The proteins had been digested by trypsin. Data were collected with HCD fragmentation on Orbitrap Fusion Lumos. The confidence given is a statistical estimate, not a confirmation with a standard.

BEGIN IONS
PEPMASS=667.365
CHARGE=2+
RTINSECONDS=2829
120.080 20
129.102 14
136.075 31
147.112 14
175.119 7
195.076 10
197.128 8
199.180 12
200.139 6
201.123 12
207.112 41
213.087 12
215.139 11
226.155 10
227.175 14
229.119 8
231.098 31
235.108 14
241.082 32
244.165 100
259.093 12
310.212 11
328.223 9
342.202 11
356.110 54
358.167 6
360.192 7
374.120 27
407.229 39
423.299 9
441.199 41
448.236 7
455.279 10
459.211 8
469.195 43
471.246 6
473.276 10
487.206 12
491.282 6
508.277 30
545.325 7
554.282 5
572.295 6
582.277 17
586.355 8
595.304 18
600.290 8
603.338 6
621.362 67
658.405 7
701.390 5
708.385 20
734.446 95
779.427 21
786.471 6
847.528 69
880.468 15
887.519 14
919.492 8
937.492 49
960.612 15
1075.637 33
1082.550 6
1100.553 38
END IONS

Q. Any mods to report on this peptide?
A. No, none to report.

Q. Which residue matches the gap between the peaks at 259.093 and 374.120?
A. A gap of 115.027 fits aspartate (D), residue mass 115.027.

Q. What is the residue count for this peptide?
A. It contains 11 residues.

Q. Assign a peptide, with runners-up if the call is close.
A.
- EEDLLILTYPK [0.99]

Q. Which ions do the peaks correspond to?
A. [(129.10, "y1-H2O"), (136.08, "imm Y"), (147.11, "y1"), (197.13, "internal LT-H2O"), (199.18, "internal LL-CO"), (201.12, "internal DL-CO"), (215.14, "internal LT"), (226.16, "y2-H2O"), (227.18, "internal LL"), (229.12, "internal DL"), (231.10, "a2"), (241.08, "b2-H2O"), (244.17, "y2"), (259.09, "b2"), (310.21, "internal ILT-H2O"), (328.22, "internal ILT"), (342.20, "internal DLL"), (356.11, "b3-H2O"), (374.12, "b3"), (407.23, "y3"), (459.21, "a4"), (469.20, "b4-H2O"), (471.25, "internal EDLL"), (487.21, "b4"), (508.28, "y4"), (572.30, "a5"), (582.28, "b5-H2O"), (600.29, "b5"), (621.36, "y5"), (734.45, "y6"), (847.53, "y7"), (960.61, "y8"), (1075.64, "y9")]
Likely co-fragmented peptide: SFYGTALFLC[+57.0215]R/2 at m/z 667.83, with y1 175.12, b2 235.11, y3 448.24, y4 595.30, y5 708.39, y6 779.43, y7 880.47, y8 937.49, y9 1100.55